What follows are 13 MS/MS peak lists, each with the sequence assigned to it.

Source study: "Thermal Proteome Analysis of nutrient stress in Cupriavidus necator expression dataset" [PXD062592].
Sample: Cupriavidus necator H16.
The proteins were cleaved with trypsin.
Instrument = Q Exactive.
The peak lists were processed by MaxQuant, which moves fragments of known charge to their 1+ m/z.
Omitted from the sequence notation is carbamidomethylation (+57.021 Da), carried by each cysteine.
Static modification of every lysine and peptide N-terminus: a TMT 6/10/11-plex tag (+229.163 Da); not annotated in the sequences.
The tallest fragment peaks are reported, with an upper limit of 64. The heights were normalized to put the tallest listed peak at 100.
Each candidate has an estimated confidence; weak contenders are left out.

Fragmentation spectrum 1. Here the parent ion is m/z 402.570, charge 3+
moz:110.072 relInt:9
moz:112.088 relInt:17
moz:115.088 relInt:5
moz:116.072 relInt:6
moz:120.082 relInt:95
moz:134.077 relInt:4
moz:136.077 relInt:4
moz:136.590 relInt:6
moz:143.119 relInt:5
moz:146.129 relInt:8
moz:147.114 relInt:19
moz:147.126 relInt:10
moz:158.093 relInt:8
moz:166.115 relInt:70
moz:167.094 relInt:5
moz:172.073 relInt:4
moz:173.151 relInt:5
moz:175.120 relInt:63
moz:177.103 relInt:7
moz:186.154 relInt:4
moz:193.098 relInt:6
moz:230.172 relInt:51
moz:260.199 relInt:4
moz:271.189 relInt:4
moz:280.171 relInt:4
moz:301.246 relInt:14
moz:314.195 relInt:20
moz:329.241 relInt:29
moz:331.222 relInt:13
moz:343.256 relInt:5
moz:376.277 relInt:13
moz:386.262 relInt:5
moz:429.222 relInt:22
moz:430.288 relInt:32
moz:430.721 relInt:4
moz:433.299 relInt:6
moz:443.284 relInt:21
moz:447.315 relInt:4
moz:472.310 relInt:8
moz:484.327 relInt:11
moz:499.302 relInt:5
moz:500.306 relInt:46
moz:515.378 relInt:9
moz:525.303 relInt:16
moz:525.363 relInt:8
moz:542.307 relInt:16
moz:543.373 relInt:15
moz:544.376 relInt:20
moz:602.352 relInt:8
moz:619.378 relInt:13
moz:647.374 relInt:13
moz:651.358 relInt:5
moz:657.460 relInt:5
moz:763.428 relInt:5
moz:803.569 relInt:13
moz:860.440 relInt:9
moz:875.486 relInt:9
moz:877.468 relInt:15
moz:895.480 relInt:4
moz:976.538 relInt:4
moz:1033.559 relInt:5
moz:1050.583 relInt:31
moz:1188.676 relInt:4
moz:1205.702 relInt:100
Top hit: VNGFLDRR (probable)
Assignments:
175.120  y1 +R
331.222  y2 +R
166.115  y2(2+)
280.171  y4(2+) +LD
763.428  y6 +GF
877.468  y7 +N
329.241  b1 +V
443.284  b2 +N
500.306  b3 +G
647.374  b4 +F
875.486  b6 +LD
158.093  y1-NH3
314.195  y2-NH3
429.222  y3-NH3
542.307  y4-NH3
860.440  y7-NH3
430.721  y7-NH3(2+)
301.246  a1
472.310  a3
619.378  a4
1205.702  p
172.073  internal-NG
112.088  R-NH3 immonium
120.082  F immonium
230.172  tag ion

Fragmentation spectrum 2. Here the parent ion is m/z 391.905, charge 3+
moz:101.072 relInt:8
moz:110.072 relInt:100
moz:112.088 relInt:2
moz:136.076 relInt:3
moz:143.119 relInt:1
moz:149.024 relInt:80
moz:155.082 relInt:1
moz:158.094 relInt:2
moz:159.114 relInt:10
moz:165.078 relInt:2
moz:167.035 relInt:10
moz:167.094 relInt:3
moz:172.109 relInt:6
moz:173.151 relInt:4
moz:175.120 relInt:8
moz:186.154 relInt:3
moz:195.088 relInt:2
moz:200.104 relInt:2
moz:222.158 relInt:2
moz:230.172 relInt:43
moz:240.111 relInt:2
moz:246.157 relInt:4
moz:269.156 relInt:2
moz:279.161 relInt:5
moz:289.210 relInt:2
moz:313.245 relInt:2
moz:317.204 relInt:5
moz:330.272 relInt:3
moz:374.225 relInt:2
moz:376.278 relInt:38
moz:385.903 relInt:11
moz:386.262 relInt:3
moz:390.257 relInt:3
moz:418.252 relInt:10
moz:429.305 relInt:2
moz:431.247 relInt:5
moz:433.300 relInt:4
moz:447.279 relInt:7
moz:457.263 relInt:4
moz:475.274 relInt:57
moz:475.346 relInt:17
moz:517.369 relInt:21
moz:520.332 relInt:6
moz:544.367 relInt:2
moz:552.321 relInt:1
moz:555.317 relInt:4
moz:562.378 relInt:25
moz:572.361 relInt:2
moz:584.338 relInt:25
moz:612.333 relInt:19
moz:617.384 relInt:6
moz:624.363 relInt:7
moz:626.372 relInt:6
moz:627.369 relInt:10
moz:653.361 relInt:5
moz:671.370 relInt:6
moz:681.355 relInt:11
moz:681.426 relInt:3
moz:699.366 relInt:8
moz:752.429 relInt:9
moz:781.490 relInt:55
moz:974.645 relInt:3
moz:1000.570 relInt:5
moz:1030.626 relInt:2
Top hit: STGHSVK (probable)
Assignments:
376.278  y1 +K
475.346  y2 +V
562.378  y3 +S
317.204  b1 +S
418.252  b2 +T
475.274  b3 +G
612.333  b4 +H
699.366  b5 +S
544.367  y3-H2O
681.426  y4-H2O
457.263  b3-H2O
681.355  b5-H2O
289.210  a1
390.257  a2
447.279  a3
584.338  a4
671.370  a5
385.903  p-H2O(3+)
167.094  internal-GH-CO
195.088  internal-GH
110.072  H immonium
230.172  tag ion

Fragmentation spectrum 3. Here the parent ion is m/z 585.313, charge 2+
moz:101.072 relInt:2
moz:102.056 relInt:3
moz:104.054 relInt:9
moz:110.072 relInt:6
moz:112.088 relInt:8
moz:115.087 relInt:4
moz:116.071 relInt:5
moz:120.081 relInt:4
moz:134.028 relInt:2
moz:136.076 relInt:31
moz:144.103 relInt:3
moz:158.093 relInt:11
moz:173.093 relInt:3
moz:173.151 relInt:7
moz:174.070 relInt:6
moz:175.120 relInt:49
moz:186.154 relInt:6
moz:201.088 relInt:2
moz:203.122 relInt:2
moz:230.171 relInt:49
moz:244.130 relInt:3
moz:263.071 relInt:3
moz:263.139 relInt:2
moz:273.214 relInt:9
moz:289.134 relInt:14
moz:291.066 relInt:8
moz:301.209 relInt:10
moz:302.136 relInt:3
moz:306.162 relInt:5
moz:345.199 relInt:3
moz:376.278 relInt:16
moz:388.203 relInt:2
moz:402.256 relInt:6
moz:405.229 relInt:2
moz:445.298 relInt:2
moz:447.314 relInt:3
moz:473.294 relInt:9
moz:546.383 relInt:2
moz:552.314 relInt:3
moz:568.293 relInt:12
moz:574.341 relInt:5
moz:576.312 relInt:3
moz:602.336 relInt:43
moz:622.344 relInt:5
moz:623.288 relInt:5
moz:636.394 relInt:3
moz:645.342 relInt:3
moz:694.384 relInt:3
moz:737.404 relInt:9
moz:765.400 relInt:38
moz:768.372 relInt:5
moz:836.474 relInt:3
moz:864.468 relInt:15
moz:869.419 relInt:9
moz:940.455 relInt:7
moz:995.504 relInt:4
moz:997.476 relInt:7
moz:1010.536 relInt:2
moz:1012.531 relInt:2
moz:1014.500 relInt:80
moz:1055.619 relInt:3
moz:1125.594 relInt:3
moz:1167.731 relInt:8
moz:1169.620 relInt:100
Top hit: ATAEYVMR (probable)
Assignments:
175.120  y1 +R
306.162  y2 +M
405.229  y3 +V
568.293  y4 +Y
768.372  y6 +AE
869.419  y7 +T
301.209  b1 +A
402.256  b2 +T
473.294  b3 +A
602.336  b4 +E
765.400  b5 +Y
864.468  b6 +V
995.504  b7 +M
158.093  y1-NH3
289.134  y2-NH3
388.203  y3-NH3
273.214  a1
445.298  a3
574.341  a4
737.404  a5
836.474  a6
576.312  p-H2O(2+)
1169.620  p
173.093  internal-TA
201.088  internal-AE
263.139  internal-YV
302.136  internal-TAE
102.056  E immonium
104.054  M immonium
112.088  R-NH3 immonium
136.076  Y immonium
230.171  tag ion

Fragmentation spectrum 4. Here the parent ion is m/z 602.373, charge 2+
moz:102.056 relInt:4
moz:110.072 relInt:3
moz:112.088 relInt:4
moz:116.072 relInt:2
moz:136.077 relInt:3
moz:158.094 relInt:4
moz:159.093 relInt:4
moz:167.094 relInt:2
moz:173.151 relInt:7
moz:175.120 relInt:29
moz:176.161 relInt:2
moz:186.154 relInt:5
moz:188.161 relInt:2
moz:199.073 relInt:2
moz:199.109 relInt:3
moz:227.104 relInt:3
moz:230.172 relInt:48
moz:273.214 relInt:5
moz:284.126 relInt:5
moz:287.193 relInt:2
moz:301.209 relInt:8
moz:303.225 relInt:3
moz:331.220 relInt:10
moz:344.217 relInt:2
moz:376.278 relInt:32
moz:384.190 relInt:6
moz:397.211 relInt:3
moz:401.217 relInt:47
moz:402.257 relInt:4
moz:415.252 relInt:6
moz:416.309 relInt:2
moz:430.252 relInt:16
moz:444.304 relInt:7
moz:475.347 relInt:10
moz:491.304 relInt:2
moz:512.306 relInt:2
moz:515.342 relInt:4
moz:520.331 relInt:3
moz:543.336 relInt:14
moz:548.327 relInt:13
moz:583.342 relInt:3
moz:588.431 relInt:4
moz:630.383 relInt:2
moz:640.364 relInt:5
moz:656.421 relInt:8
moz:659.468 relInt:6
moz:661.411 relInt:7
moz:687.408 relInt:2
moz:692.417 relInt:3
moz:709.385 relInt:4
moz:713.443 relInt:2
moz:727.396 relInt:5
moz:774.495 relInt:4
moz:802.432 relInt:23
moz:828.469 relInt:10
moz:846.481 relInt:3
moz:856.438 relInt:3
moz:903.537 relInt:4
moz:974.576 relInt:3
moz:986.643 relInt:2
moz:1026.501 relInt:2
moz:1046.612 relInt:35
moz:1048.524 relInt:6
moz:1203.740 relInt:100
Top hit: AELIGDK (probable)
Assignments:
376.278  y1 +K
491.304  y2 +D
548.327  y3 +G
661.411  y4 +I
774.495  y5 +L
903.537  y6 +E
301.209  b1 +A
430.252  b2 +E
543.336  b3 +L
656.421  b4 +I
713.443  b5 +G
828.469  b6 +D
273.214  a1
402.257  a2
515.342  a3
1203.740  p
102.056  E immonium
230.172  tag ion

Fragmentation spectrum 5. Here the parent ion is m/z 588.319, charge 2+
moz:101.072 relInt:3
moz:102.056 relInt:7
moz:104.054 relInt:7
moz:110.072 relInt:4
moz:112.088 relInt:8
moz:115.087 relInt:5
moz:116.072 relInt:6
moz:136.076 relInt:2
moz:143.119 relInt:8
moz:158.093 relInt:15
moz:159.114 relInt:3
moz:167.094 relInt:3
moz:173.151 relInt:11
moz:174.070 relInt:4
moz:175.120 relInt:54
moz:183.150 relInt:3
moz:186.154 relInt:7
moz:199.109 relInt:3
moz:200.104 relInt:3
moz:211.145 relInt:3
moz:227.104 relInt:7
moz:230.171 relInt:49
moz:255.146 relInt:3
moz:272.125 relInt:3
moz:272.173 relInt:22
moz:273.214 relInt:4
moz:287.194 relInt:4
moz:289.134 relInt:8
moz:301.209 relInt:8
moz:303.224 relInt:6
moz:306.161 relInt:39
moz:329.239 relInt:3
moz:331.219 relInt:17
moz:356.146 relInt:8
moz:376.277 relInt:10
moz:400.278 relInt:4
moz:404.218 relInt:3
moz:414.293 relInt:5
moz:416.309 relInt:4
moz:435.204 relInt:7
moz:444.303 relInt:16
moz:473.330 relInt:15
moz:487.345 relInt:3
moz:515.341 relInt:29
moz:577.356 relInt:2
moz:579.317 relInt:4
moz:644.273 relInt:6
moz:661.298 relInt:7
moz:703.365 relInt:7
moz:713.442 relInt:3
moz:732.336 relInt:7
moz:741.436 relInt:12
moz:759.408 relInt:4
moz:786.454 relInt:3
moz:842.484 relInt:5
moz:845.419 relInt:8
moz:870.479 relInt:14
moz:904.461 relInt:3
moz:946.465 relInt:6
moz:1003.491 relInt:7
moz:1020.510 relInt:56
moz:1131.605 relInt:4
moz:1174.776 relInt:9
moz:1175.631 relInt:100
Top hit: TIAPEEMR (probable)
Assignments:
175.120  y1 +R
306.161  y2 +M
435.204  y3 +E
661.298  y5 +PE
732.336  y6 +A
845.419  y7 +I
331.219  b1 +T
444.303  b2 +I
515.341  b3 +A
741.436  b5 +PE
870.479  b6 +E
158.093  y1-NH3
289.134  y2-NH3
644.273  y5-NH3
303.224  a1
416.309  a2
487.345  a3
713.442  a5
842.484  a6
579.317  p-H2O(2+)
1175.631  p
356.146  internal-PEE
102.056  E immonium
104.054  M immonium
112.088  R-NH3 immonium
230.171  tag ion

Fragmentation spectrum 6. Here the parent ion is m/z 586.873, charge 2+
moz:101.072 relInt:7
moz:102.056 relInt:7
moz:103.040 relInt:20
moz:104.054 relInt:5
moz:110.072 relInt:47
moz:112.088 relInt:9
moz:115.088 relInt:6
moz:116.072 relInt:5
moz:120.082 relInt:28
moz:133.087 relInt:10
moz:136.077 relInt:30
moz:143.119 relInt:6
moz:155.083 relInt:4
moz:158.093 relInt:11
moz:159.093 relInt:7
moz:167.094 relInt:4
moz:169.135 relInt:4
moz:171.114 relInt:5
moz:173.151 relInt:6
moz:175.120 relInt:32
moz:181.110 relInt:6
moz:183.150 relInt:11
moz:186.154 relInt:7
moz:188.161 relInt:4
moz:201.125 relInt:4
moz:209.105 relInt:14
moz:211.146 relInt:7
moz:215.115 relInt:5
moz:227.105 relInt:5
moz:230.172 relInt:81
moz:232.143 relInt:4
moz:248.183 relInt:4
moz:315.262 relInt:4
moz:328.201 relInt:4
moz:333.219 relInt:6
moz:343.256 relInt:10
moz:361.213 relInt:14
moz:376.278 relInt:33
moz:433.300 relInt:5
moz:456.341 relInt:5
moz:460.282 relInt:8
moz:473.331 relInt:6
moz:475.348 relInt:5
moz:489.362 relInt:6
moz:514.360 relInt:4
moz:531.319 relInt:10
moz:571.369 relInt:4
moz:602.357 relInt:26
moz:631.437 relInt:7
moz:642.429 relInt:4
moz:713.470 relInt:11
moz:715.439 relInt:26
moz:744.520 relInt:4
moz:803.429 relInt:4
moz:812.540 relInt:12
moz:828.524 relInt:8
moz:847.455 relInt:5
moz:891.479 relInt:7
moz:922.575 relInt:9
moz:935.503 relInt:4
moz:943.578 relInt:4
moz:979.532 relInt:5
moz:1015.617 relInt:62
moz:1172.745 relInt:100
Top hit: MVAAIILGR (confident)
Assignments:
175.120  y1 +R
232.143  y2 +G
642.429  y6
713.470  y7 +A
812.540  y8 +V
361.213  b1 +M
460.282  b2 +V
531.319  b3 +A
602.357  b4 +A
715.439  b5 +I
828.524  b6 +I
158.093  y1-NH3
215.115  y2-NH3
328.201  y3-NH3
333.219  a1
1172.745  p
104.054  M immonium
112.088  R-NH3 immonium
230.172  tag ion

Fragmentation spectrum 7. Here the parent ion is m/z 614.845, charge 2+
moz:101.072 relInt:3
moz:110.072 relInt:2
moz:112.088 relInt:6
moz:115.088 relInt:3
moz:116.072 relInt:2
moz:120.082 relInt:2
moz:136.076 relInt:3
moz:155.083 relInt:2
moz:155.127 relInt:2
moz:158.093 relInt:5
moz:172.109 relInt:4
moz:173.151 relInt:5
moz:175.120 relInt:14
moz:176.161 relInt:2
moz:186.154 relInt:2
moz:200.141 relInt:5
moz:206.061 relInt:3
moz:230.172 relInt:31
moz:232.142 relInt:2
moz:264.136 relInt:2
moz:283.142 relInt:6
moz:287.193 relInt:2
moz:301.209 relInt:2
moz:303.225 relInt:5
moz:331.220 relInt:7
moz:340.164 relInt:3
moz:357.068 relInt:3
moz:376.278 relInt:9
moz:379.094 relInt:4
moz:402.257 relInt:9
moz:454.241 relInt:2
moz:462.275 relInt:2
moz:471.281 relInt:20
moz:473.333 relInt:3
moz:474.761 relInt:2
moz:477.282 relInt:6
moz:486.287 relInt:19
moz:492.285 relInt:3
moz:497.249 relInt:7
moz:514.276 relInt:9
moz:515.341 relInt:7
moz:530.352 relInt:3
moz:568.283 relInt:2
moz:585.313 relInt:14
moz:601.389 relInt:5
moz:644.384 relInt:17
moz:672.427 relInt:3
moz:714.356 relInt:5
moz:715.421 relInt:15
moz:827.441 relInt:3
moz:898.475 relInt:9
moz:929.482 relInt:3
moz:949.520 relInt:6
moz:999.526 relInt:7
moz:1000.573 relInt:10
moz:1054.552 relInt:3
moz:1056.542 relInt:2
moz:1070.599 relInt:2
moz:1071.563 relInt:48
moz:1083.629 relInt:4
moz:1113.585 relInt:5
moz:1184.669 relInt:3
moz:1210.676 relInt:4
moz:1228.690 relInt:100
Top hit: TALEAPGQGR (confident)
Assignments:
175.120  y1 +R
232.142  y2 +G
514.276  y5 +PGQ
585.313  y6 +A
714.356  y7 +E
827.441  y8 +L
898.475  y9 +A
331.220  b1 +T
402.257  b2 +A
515.341  b3 +L
644.384  b4 +E
715.421  b5 +A
158.093  y1-NH3
497.249  y5-NH3
568.283  y6-NH3
303.225  a1
1228.690  p
283.142  internal-PGQ
340.164  internal-PGQG
101.072  Q immonium
112.088  R-NH3 immonium
230.172  tag ion

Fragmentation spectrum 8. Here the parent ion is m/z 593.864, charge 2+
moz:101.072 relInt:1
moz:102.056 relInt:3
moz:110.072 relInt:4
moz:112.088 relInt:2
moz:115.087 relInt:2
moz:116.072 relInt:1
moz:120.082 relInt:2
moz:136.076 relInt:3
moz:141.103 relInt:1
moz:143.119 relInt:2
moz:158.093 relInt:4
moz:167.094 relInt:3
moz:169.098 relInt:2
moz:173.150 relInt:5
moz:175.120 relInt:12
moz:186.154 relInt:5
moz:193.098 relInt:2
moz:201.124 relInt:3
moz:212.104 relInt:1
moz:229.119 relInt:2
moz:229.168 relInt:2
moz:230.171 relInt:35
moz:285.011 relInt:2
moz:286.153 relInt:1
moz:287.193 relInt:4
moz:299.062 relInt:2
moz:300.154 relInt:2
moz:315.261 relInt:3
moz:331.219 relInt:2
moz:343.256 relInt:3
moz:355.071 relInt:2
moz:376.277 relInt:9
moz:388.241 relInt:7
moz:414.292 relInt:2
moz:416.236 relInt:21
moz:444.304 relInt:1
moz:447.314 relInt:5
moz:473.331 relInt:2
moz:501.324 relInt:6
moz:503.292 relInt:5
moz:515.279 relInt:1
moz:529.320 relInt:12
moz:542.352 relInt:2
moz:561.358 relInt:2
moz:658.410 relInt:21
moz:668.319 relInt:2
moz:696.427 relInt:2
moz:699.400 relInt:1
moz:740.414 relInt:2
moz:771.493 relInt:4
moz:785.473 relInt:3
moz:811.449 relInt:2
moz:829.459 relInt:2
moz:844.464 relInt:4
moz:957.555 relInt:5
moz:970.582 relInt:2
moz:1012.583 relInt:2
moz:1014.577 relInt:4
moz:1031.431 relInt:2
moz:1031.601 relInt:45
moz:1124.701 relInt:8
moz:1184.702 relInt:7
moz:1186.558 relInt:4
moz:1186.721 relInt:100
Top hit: GELPNAK (probable)
Assignments:
376.277  y1 +K
447.314  y2 +A
561.358  y3 +N
658.410  y4 +P
771.493  y5 +L
287.193  b1 +G
416.236  b2 +E
529.320  b3 +L
740.414  b5 +PN
811.449  b6 +A
388.241  a2
501.324  a3
1186.721  p
102.056  E immonium
230.171  tag ion

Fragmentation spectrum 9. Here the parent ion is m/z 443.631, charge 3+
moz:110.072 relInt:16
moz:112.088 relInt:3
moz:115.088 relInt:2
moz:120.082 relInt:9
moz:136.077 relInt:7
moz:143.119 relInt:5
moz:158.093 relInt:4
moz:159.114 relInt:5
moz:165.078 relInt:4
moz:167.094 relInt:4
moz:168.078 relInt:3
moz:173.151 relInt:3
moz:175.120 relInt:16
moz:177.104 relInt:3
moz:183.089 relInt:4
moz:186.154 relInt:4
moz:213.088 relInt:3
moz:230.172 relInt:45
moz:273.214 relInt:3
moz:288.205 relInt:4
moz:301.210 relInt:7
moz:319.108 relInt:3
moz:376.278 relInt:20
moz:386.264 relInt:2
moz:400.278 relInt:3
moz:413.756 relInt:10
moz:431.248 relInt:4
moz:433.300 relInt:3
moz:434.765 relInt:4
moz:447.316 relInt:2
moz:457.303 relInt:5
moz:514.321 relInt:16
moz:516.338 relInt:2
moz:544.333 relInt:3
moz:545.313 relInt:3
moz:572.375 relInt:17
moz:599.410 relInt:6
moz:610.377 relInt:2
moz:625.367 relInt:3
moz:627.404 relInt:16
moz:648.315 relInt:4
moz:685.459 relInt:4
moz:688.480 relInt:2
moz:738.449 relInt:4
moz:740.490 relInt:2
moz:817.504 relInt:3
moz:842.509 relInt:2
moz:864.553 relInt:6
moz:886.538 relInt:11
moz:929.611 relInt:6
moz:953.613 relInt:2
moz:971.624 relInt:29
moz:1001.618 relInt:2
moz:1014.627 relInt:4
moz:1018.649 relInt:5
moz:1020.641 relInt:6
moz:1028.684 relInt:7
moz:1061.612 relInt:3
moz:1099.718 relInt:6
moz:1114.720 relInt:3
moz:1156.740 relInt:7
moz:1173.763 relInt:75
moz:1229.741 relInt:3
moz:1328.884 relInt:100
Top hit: AVGGLIGRK (probable)
Assignments:
376.278  y1 +K
929.611  y7
1028.684  y8 +V
301.210  b1 +A
400.278  b2 +V
457.303  b3 +G
514.321  b4 +G
627.404  b5 +L
740.490  b6 +I
953.613  b8 +GR
572.375  y3-NH3
685.459  y4-NH3
273.214  a1
599.410  a5
1328.884  p
112.088  R-NH3 immonium
230.172  tag ion

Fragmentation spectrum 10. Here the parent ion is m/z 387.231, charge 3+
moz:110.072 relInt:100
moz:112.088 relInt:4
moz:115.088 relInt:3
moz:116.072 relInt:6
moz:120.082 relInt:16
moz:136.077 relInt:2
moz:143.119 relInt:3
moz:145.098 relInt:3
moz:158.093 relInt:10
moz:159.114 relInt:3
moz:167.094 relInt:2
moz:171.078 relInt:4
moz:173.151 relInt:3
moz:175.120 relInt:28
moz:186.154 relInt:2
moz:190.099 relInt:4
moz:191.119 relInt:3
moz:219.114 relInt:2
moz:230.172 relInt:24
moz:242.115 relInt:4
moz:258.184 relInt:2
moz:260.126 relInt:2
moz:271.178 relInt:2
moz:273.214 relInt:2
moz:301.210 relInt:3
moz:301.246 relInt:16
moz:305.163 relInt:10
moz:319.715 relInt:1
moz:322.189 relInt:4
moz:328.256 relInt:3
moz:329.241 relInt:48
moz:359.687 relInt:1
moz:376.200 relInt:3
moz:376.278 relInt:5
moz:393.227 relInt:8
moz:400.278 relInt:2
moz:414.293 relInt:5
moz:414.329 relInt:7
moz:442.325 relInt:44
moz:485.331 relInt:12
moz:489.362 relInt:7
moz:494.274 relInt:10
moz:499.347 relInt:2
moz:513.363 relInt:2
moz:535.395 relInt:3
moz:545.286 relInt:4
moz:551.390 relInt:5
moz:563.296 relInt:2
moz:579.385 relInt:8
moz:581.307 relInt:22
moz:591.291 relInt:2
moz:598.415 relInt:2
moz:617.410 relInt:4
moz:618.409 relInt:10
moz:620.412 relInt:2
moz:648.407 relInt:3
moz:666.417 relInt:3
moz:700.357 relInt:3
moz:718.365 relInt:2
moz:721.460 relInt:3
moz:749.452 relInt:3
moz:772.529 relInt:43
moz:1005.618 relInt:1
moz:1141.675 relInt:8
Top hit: VIHSTAFR (confident)
Assignments:
175.120  y1 +R
322.189  y2 +F
393.227  y3 +A
494.274  y4 +T
581.307  y5 +S
718.365  y6 +H
359.687  y6(2+)
329.241  b1 +V
442.325  b2 +I
579.385  b3 +H
666.417  b4 +S
158.093  y1-NH3
305.163  y2-NH3
376.200  y3-NH3
563.296  y5-H2O
700.357  y6-H2O
648.407  b4-H2O
749.452  b5-H2O
301.246  a1
414.329  a2
551.390  a3
191.119  internal-AF-CO
219.114  internal-AF
242.115  internal-STA-H2O
260.126  internal-STA
110.072  H immonium
112.088  R-NH3 immonium
120.082  F immonium
230.172  tag ion

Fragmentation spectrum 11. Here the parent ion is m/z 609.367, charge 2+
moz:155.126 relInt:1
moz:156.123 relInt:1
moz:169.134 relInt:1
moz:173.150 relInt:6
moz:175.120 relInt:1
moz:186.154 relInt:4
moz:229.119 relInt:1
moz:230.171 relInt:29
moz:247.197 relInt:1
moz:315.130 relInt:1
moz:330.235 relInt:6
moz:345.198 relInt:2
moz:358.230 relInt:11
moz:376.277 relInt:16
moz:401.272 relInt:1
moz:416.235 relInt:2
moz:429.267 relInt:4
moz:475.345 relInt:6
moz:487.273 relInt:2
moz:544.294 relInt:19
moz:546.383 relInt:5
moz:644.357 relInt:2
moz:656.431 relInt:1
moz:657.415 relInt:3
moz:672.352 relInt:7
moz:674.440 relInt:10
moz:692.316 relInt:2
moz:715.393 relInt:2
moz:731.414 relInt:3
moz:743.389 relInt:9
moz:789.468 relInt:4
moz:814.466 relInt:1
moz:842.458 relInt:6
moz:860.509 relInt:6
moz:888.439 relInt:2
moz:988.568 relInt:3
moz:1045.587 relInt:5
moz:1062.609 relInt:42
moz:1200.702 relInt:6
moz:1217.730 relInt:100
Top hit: QADQAVK (confident)
Assignments:
376.277  y1 +K
475.345  y2 +V
546.383  y3 +A
674.440  y4 +Q
789.468  y5 +D
860.509  y6 +A
358.230  b1 +Q
429.267  b2 +A
544.294  b3 +D
672.352  b4 +Q
743.389  b5 +A
842.458  b6 +V
656.431  y4-H2O
657.415  y4-NH3
330.235  a1
401.272  a2
644.357  a4
715.393  a5
814.466  a6
1217.730  p
315.130  internal-ADQ
230.171  tag ion

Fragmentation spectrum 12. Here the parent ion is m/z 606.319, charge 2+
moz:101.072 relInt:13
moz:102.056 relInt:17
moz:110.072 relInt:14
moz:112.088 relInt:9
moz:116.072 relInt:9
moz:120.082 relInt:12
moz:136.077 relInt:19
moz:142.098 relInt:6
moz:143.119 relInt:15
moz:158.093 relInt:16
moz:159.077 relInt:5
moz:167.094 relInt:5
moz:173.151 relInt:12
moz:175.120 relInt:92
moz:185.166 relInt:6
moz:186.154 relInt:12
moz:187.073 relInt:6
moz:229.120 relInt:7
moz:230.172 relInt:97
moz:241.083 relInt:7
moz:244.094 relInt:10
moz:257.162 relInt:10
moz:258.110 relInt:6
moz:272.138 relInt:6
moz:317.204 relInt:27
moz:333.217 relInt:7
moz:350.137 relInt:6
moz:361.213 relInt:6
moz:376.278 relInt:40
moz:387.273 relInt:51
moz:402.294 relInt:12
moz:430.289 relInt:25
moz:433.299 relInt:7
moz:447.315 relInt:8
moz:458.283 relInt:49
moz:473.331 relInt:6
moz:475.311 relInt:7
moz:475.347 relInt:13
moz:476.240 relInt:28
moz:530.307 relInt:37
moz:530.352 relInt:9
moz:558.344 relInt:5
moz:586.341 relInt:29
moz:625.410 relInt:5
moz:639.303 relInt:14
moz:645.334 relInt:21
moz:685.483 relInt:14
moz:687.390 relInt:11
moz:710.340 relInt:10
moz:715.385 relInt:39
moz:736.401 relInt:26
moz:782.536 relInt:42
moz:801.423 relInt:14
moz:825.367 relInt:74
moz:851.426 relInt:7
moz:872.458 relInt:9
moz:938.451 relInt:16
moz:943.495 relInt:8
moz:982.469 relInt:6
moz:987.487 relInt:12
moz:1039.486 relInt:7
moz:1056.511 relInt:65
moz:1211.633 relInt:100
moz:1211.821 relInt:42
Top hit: MDYADLVR (probable)
Assignments:
175.120  y1 +R
387.273  y3 +LV
736.401  y6 +YAD
851.426  y7 +D
361.213  b1 +M
476.240  b2 +D
639.303  b3 +Y
710.340  b4 +A
825.367  b5 +D
938.451  b6 +L
158.093  y1-NH3
257.162  y2-NH3
333.217  a1
1211.633  p
350.137  internal-DYA
112.088  R-NH3 immonium
136.077  Y immonium
230.172  tag ion

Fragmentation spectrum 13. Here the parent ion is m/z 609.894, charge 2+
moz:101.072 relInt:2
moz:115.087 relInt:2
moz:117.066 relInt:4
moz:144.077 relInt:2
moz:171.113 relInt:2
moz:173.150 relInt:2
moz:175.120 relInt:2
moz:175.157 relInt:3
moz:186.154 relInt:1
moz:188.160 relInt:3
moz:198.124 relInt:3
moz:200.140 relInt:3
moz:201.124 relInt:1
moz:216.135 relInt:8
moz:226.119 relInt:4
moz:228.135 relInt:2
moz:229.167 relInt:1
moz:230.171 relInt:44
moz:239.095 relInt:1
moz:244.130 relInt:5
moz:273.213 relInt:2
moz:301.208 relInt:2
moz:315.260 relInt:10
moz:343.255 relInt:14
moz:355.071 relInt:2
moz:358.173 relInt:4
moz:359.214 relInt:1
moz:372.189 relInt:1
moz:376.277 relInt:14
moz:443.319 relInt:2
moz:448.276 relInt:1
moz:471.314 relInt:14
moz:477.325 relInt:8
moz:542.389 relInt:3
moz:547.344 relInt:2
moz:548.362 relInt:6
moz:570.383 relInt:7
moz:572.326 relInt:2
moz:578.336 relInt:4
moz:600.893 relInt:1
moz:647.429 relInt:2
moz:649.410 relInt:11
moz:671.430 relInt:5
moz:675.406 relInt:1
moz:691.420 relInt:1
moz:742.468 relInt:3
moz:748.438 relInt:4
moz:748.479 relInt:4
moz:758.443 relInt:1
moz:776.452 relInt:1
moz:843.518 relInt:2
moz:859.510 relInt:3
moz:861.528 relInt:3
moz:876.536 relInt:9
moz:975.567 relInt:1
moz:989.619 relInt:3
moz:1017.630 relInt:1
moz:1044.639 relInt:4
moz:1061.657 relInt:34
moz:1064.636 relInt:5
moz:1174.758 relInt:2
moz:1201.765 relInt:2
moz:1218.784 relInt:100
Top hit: IQVTATK (probable)
Assignments:
376.277  y1 +K
477.325  y2 +T
548.362  y3 +A
649.410  y4 +T
748.479  y5 +V
876.536  y6 +Q
343.255  b1 +I
471.314  b2 +Q
570.383  b3 +V
671.430  b4 +T
742.468  b5 +A
843.518  b6 +T
859.510  y6-NH3
315.260  a1
443.319  a2
542.389  a3
600.893  p-H2O(2+)
1218.784  p
101.072  Q immonium
230.171  tag ion